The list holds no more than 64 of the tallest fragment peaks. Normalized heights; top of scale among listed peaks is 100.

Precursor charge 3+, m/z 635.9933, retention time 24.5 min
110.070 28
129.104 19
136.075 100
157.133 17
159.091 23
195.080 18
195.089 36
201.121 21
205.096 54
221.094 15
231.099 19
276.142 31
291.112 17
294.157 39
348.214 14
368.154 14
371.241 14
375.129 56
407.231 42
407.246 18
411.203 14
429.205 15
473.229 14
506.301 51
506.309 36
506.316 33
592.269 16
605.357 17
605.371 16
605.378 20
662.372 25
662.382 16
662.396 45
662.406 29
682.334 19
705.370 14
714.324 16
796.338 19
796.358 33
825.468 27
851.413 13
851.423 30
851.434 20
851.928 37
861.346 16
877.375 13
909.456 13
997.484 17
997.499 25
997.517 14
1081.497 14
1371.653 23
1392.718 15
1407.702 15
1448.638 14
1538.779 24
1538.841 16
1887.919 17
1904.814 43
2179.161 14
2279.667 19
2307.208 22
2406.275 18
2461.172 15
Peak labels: 205.10 [y1], 368.15 [y2], 796.36 [y6], 909.46 [y7], 1081.50 [y9], 195.09 [b2], 294.16 [b3], 407.25 [b4], 506.31 [b5], 605.38 [b6], 662.40 [b7], 825.47 [b8], 997.52 [b10], 705.37 [b14^2], 1538.78 [b15], 851.43 [b16^2], 276.14 [b3-H2O], 1392.72 [b14-NH3], 221.09 [internal-GY], 110.07 [imm(H)], 136.08 [imm(Y)], 159.09 [imm(W)], 851.93 [b16^2 M+1]
Call: HGVLVVGYGDLNGKEYW
How sure: 0.99
Elemental formula: C89H128N22O25 | Calculated mass: 1904.9421 Da | Mass error: +8.4 ppm | Intensity explained: 44% | Cleavages seen: 12 of 16 | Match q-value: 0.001 | Protein match: Cathepsin S (CTSS, P25774) | Residues: 278-294 | Taxon: Homo sapiens | Observed mass: 1904.958 Da

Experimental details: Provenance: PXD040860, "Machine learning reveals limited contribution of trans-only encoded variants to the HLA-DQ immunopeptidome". The sample was prepared from Homo sapiens. Experimental condition: run type: fraction series; strain: IHW09061; material: HLA-homozygous B lymphoblastoid cells; medium: RPMI with 15% fetal bovine serum and sodium pyruvate; extract: HLA-DQ-bound peptides (SPVL3 antibody affinity eluate); fraction: RP-HPLC fraction 23. These peptides were analyzed without prior protease digestion. Recorded on TripleTOF 5600.